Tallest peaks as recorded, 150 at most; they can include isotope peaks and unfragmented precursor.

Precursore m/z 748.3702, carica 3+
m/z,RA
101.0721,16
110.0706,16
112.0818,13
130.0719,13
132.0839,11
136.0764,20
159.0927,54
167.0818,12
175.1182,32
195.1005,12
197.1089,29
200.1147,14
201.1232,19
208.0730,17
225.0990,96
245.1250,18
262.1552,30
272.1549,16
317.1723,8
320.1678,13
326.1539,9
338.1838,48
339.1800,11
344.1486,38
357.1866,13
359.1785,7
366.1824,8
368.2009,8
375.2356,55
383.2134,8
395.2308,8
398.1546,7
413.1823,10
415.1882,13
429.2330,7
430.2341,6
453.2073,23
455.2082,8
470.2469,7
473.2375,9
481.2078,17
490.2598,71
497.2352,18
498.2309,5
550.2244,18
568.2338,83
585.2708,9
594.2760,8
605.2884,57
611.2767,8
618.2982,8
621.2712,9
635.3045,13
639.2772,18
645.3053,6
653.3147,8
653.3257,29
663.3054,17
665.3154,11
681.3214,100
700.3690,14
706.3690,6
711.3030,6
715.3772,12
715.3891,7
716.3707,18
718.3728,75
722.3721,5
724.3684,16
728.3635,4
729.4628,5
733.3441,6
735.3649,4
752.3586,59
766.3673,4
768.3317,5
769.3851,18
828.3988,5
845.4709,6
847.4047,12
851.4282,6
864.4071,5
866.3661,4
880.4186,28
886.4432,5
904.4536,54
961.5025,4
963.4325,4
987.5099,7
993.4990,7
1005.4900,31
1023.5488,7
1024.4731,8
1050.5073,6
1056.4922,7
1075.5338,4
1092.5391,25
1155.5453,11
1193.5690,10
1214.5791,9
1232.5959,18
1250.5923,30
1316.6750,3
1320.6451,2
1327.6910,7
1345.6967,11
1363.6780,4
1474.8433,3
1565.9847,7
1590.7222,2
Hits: {"SHIDDLAQLGTSTWLDDLSR": "high, 99%"}
Modified residues: none
Theoretical neutral mass: 2242.0866 Da
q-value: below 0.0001
From protein: Transaldolase (tal, Q8NQ64)
Precursor neutral mass: 2242.089 Da
Residues the ladder does not order: S1-H2
Marked peaks: [(175.1182, "y1"), (262.1552, "y2"), (375.2356, "y3"), (490.2598, "y4"), (605.2884, "y5"), (718.3728, "y6"), (904.4536, "y7"), (1005.4900, "y8"), (1092.5391, "y9"), (1193.5690, "y10"), (1250.5923, "y11"), (1363.6780, "y12"), (225.0990, "b2"), (338.1838, "b3"), (453.2073, "b4"), (568.2338, "b5"), (681.3214, "b6"), (752.3586, "b7"), (880.4186, "b8"), (993.4990, "b9"), (1050.5073, "b10"), (245.1250, "y2-NH3"), (473.2375, "y4-NH3"), (700.3690, "y6-H2O"), (886.4432, "y7-H2O"), (1232.5959, "y11-H2O"), (1345.6967, "y12-H2O"), (320.1678, "b3-H2O"), (550.2244, "b5-H2O"), (663.3054, "b6-H2O"), (653.3257, "a6"), (201.1232, "int. LS"), (101.0721, "Imm-Q"), (110.0706, "Imm-H"), (159.0927, "Imm-W")]

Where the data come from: The biological material was derived from Corynebacterium glutamicum ATCC 13032. Recorded for this sample: strain: ATCC 13032; genotype: wild type; material: cells; medium: glucose minimal medium; time: late exponential phase; treatment: regular iron; dose: 36 µM iron. Digestion protease: trypsin. The instrument was TripleTOF 6600.